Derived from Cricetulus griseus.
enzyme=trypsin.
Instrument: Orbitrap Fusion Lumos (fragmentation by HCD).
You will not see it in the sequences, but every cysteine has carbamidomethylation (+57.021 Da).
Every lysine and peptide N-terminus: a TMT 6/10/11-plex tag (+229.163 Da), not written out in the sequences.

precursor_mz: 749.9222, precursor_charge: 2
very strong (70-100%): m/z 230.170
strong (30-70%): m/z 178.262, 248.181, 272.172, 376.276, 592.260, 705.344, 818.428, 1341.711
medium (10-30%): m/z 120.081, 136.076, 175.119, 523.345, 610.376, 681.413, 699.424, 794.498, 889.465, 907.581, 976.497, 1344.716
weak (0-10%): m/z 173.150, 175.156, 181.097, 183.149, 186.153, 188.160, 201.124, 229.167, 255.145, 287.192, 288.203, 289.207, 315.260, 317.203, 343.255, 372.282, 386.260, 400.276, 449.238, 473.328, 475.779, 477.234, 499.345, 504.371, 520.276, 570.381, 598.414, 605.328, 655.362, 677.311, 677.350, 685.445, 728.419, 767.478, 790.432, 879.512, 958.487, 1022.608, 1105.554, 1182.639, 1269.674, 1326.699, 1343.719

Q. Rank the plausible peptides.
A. SCDLLASFK (99%)

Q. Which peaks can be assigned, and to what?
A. 120.081: imm F, 230.170: whole tag, 289.207: a1, 317.203: b1, 376.276: y1, 449.238: a2, 477.234: b2, 523.345: y2, 592.260: b3, 610.376: y3, 677.350: a4, 681.413: y4, 705.344: b4, 790.432: a5, 794.498: y5, 818.428: b5, 889.465: b6, 907.581: y6, 958.487: b7-H2O, 976.497: b7, 1022.608: y7, 1105.554: b8-H2O, 1182.639: y8